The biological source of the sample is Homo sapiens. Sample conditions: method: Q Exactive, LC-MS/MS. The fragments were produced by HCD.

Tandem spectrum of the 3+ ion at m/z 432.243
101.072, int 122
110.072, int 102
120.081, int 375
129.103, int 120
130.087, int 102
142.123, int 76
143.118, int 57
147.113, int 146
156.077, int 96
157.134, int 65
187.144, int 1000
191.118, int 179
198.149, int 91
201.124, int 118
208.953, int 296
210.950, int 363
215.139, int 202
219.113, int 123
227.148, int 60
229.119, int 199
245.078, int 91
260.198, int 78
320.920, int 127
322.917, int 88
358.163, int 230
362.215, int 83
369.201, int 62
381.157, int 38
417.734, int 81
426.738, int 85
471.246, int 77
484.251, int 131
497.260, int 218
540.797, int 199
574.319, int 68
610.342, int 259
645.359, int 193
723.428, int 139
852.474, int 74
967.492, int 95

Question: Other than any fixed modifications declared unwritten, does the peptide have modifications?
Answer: No modification to report.

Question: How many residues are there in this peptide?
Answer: 11 residues in total.

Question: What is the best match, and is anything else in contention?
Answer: TILDELIQRGH
Confidence: 99%

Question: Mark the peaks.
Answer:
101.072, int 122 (imm(Q))
110.072, int 102 (imm(H))
120.081, int 375 (?)
129.103, int 120 (?)
130.087, int 102 (?)
142.123, int 76 (?)
143.118, int 57 (?)
147.113, int 146 (?)
156.077, int 96 (y1)
157.134, int 65 (?)
187.144, int 1000 (a2)
191.118, int 179 (?)
198.149, int 91 (?)
201.124, int 118 (internal LD-CO)
208.953, int 296 (?)
210.950, int 363 (?)
215.139, int 202 (b2)
219.113, int 123 (?)
227.148, int 60 (?)
229.119, int 199 (internal LD)
245.078, int 91 (internal DE)
260.198, int 78 (?)
320.920, int 127 (?)
322.917, int 88 (?)
358.163, int 230 (internal LDE)
362.215, int 83 (y6++)
369.201, int 62 (y3)
381.157, int 38 (?)
417.734, int 81 (y7-H2O++)
426.738, int 85 (y7++)
471.246, int 77 (internal ILDE)
484.251, int 131 (y8++)
497.260, int 218 (y4)
540.797, int 199 (y9++)
574.319, int 68 (?)
610.342, int 259 (y5)
645.359, int 193 (?)
723.428, int 139 (y6)
852.474, int 74 (y7)
967.492, int 95 (y8)

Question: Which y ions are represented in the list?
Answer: y1, y3, y4, y5, y6, y7, y8 and y9.

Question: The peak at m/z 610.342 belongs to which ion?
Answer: m/z 610.342: y5, the last 5 residues (IQRGH), charge 1+.

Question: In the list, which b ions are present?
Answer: b2.

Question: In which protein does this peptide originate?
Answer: UDP-glucuronosyltransferase 2B7 (UGT2B7, P16662), residues 41 to 51.